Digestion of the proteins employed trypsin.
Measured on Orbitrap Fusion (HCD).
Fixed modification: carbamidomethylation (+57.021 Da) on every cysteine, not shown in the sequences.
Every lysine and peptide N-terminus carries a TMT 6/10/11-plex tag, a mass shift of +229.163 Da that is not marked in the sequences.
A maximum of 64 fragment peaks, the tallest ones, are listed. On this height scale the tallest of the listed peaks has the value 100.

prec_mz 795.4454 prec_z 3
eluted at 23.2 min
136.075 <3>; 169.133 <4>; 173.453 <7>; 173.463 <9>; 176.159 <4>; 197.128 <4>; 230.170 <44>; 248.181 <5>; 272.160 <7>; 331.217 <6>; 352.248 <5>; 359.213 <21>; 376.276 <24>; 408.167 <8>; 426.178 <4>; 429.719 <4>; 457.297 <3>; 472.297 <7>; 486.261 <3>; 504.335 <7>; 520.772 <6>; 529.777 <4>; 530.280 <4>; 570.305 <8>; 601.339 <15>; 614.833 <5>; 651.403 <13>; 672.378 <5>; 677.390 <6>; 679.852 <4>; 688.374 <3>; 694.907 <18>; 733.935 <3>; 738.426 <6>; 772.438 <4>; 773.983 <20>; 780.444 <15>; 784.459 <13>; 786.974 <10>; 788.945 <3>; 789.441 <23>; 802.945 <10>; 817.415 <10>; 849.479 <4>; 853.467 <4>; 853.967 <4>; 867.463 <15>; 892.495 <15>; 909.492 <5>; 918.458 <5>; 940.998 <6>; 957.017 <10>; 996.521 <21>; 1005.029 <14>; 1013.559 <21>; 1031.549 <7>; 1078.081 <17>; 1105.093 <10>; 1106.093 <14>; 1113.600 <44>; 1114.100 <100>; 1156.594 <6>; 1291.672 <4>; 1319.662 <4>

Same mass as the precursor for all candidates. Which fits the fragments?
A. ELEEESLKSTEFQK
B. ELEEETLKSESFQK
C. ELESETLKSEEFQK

ELESETLKSEEFQK, choice C. b and y ions matched: 14 for A, 13 for B and 25 for C.

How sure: almost certain
Peaks accounted for: 230.170 -> whole tag, 376.276 -> y1, 789.441 -> parent-H2O+++, 1013.559 -> y13++, 359.213 -> b1, 996.521 -> y6, 694.907 -> b8++, 892.495 -> y11++, 601.339 -> b3, 780.444 -> y4, 867.463 -> b11++, 1005.029 -> b13++, 784.459 -> y9++, 651.403 -> y3, 817.415 -> b5, 957.017 -> y12++, 802.945 -> b10++, 472.297 -> b2, 504.335 -> y2, 1031.549 -> b7, 677.390 -> y7++, 331.217 -> a1, 738.426 -> b9++, 940.998 -> b12++, 909.492 -> y5, 918.458 -> b6, 733.935 -> y8++, 688.374 -> b4